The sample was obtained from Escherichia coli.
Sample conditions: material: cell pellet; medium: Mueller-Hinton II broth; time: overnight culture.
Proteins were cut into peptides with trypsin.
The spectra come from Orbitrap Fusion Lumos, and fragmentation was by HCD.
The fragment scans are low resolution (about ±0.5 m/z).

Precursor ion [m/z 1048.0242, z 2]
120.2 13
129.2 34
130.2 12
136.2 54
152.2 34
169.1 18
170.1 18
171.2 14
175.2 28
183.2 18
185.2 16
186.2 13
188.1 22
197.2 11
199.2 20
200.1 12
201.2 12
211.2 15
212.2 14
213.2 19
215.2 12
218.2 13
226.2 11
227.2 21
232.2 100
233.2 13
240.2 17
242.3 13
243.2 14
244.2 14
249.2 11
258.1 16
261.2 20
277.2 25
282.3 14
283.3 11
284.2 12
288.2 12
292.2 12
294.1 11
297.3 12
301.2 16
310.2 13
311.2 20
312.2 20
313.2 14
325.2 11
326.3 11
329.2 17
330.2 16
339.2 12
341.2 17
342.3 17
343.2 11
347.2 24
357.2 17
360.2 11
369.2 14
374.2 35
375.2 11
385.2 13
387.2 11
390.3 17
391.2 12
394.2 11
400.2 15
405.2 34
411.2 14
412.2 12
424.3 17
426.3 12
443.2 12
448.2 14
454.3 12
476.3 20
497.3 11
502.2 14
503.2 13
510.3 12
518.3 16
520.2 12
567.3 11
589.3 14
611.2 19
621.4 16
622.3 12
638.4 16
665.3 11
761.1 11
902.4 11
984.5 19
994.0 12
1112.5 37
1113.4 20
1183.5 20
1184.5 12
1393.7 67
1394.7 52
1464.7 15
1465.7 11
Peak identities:
136.2,immonium Y
175.2,y(1)+
199.2,a(2)+
215.2,y(2)-NH3+
227.2,b(2)+
232.2,y(2)+
329.2,y(3)-H2O+
347.2,y(3)+
374.2,b(3)+
375.2,b(3)+ M+1
448.2,y(4)+
611.2,y(5)+
902.4,y(7)+
1112.5,y(9)+
1113.4,y(9)+ M+1
1183.5,y(10)+
1184.5,y(10)+ M+1
1393.7,y(12)+
1394.7,y(12)+ M+1
1464.7,y(13)+
1465.7,y(13)+ M+1
Peptide: ILM[+15.9949]EQAPIAPIYQYTN[+0.9840]GR
Match confidence: 99%
Other candidates: none close
Modified residues: oxidation on M3 and deamidation on N16
Precursor mass error: -5.6 ppm
Matched intensity: 34%
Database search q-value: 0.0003
Source protein: Periplasmic murein peptide-binding protein MppA (mppA, P77348)
Location: 492-509
Precursor neutral mass: 2094.034 Da